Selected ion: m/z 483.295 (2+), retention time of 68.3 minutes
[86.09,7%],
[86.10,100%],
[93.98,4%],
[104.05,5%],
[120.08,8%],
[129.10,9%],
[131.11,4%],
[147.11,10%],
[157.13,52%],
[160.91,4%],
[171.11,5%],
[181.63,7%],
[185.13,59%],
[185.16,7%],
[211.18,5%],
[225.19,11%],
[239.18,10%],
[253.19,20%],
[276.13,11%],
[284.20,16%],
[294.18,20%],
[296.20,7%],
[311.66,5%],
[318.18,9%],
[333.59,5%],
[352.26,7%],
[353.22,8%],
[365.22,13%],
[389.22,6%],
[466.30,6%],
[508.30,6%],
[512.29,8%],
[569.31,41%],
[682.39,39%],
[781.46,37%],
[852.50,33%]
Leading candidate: IAVLGFAFK (confident)
Elemental formula: C49H76N10O10
Intensity explained: 79%
Cleavages seen: 8 of 8
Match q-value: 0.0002
Measured neutral mass: 964.575 Da
Order not fixed by the main ion series: none
Fragment ions: 147.11: y1, 294.18: y2, 365.22: y3, 512.29: y4, 569.31: y5, 682.39: y6, 781.46: y7, 852.50: y8, 185.13: b2, 284.20: b3, 129.10: y1-H2O, 157.13: a2, 171.11: internal-AV, 276.13: internal-GFA, 318.18: internal-LGF, 389.22: internal-LGFA, 86.10: imm L/I, 120.08: imm F

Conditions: Taxonomy: Arabidopsis thaliana. Sample conditions: material: seedlings; time: 1 week old; genotype: gyf-1 complemented with pGYF1-GYF1-GFP; treatment: GFP-Trap pull-down; extract: GFP-Trap immunoprecipitate, on-bead digest. For digestion, trypsin was used. Instrument used: Orbitrap Eclipse. Fragmentation used: HCD.